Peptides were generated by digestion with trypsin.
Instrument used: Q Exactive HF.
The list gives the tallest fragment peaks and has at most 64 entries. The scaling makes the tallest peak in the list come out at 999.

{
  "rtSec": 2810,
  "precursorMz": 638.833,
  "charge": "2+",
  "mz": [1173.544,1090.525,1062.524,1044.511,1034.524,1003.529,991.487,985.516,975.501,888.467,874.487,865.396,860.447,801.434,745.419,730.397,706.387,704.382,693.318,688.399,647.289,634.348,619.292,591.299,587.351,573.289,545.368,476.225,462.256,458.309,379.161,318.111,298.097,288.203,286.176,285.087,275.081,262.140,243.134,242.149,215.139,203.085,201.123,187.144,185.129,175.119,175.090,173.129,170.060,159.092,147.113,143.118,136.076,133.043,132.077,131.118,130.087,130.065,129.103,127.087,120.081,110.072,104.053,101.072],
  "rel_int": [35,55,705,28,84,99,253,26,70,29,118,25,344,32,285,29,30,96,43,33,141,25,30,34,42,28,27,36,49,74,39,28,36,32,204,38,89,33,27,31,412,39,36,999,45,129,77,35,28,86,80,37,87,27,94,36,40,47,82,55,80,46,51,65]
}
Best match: TIAMDGTEGLIR, confident, 99%
Formula: C53H93N15O19S; Theoretical neutral mass: 1275.6493 Da; Explained intensity: 61%; Backbone bonds with an ion: 9 of 11; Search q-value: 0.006; Order not shown by the fragments: T1-I2, G9-L10
Peak annotations: 104.053 = imm M, 175.090 = internal AM-CO, 175.119 = y1, 185.129 = internal IA, 187.144 = a2, 203.085 = internal AM, 215.139 = b2, 286.176 = b3, 288.203 = y2, 318.111 = internal AMD, 458.309 = y4, 587.351 = y5, 688.399 = y6, 745.419 = y7, 860.447 = y8, 991.487 = y9, 1044.511 = y10-H2O, 1062.524 = y10